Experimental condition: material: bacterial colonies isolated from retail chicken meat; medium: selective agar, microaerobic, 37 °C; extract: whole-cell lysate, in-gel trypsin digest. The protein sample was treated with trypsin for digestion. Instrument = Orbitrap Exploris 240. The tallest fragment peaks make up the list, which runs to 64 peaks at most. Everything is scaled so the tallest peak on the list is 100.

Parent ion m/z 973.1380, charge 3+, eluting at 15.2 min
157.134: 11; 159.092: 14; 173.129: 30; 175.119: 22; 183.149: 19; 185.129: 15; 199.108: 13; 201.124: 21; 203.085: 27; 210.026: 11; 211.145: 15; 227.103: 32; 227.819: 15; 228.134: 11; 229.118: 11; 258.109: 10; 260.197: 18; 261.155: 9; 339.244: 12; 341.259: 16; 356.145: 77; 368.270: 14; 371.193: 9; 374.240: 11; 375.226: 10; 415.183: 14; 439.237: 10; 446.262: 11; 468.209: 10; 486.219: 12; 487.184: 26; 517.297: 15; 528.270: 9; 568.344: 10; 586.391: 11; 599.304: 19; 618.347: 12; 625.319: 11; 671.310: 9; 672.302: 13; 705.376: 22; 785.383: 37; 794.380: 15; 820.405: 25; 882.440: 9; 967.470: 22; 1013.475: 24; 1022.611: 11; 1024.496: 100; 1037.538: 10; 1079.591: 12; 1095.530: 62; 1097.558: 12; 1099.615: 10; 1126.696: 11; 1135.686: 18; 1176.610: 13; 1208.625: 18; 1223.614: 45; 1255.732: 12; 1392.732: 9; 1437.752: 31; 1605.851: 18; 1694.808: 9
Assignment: IAGEDIWPMPIPEEMLAGFDSTAADLK
P(correct): 50%
Runners-up: LAGEDIWPMPIPEEMLAGFDSTAADLK (50%)
The I/L forms fit the peaks equally well.
Observed mass: 2916.392 Da
Peak labels (first sequence):
157.134,a2+
159.092,imm. W
183.149,PI-CO internal
185.129,b2+
199.108,PE-CO internal
201.124,DI-CO internal
211.145,PI internal
227.103,PE internal
229.118,DI internal
258.109,AGE internal
260.197,y2+
356.145,PEE internal
371.193,b4+
375.226,y3+
415.183,WPM internal
439.237,PMPI internal
446.262,y4+
468.209,b5-H2O+
486.219,b5+
487.184,PEEM internal
517.297,y5+
599.304,b6+
618.347,y6+
671.310,PEEMLA internal
705.376,y7+
785.383,b7+
820.405,y8+
882.440,b8+
967.470,y9+
1013.475,b9+
1024.496,y10+
1095.530,y11+
1208.625,y12+
1223.614,b11+
1694.808,y16+
Probable co-eluting peptide: VQQTNKPLLIIAEDVEGEALAVLVLNK/3 at m/z 973.22, with b2+ 228.134, y2+ 261.155, y3+ 374.240, y5+ 586.391, b10+ 1135.686, y12+ 1255.732